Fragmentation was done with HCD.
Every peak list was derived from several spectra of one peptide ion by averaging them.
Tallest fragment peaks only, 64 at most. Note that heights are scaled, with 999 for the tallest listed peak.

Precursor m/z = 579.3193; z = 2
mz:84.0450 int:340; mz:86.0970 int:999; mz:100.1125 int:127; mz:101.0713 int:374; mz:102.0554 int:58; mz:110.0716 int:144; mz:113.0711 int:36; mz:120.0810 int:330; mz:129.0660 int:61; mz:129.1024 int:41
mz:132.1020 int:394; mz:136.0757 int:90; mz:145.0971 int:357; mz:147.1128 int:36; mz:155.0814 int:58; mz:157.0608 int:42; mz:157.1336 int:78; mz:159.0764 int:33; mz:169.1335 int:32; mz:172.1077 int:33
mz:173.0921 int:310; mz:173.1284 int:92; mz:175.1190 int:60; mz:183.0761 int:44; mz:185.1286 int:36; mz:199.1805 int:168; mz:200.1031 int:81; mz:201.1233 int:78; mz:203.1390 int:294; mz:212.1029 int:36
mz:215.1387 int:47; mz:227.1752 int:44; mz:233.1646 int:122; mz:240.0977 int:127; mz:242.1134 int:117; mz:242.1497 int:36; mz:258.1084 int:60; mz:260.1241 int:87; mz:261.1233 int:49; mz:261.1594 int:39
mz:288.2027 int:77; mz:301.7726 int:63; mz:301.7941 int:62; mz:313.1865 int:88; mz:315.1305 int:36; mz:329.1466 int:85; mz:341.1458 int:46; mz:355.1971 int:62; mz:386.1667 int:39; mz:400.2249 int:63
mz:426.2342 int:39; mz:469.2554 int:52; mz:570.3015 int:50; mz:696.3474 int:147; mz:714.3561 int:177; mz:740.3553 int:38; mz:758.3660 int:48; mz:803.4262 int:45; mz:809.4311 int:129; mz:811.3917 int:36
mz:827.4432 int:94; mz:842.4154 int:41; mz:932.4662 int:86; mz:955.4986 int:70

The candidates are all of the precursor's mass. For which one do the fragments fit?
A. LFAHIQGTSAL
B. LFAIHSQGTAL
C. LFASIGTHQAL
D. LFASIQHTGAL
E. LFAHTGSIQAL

The peptide is LFAHTGSIQAL (E).

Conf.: very high, 99%
Interpreted peaks:
immonium L/I: 86.0970
y1: 132.1020
immonium Q: 101.0713
immonium Q-NH3: 84.0450
immonium F: 120.0810
y2: 203.1390
b7: 714.3561
b7-H2O: 696.3474
immonium H: 110.0716
b8-H2O: 809.4311
a2: 233.1646
b8: 827.4432
internal-SI-CO: 173.1284
y3-H2O: 313.1865
internal-QA: 200.1031
internal-SI: 201.1233
b9: 955.4986
internal-SIQA: 400.2249
b4: 469.2554
b5: 570.3015
b2: 261.1594
y2-H2O: 185.1286
internal-IQ: 242.1497
internal-TG: 159.0764
internal-QA-CO: 172.1077